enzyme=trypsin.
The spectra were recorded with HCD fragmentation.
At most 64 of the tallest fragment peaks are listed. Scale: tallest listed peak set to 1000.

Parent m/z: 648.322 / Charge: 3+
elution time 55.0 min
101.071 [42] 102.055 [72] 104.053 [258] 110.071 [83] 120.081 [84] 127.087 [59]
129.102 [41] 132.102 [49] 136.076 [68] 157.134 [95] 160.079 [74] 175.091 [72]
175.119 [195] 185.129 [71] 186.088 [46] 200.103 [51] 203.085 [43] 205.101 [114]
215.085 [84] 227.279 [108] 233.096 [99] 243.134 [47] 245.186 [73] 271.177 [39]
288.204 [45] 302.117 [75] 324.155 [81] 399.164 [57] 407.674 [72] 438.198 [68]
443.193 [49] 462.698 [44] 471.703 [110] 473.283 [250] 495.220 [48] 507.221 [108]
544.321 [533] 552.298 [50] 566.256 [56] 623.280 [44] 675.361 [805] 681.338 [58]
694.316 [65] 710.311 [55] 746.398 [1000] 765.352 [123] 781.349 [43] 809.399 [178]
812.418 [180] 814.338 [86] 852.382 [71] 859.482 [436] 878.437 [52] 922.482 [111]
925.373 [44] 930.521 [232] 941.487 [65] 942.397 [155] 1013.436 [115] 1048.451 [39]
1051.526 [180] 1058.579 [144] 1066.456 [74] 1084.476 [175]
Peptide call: MTSPPENGAGAALAMANALR (0.99)
Modifications: none | Formula: C80H135N25O27S2 | Calculated monoisotopic mass: 1941.9401 Da | Matched intensity: 72% | Bond coverage: 13 of 19 | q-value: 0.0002 | Peptide ends: one end was not made by the enzyme
Peak identities: y7+ 746.40, y6+ 675.36, y5+ 544.32, y8+ 859.48, Imm-M 104.05, y4+ 473.28, y9+ 930.52, y1+ 175.12, y17++ 812.42, b12+ 1084.48, b10+ 942.40, y11+ 1058.58, b11+ 1013.44, a2+ 205.10, b2+ 233.10, internal-AL-CO 157.13, b8+ 814.34, b2-H2O+ 215.09, internal-PPE 324.16, b3-H2O+ 302.12, b12-H2O+ 1066.46, internal-AM-CO 175.09, Imm-E 102.06, internal-AL 185.13, internal-PPEN 438.20, internal-PPENGA 566.26, internal-AGA 200.10, internal-PPENG 495.22, internal-AN 186.09, y2+ 288.20, b10-NH3+ 925.37, internal-AM 203.09, y2-NH3+ 271.18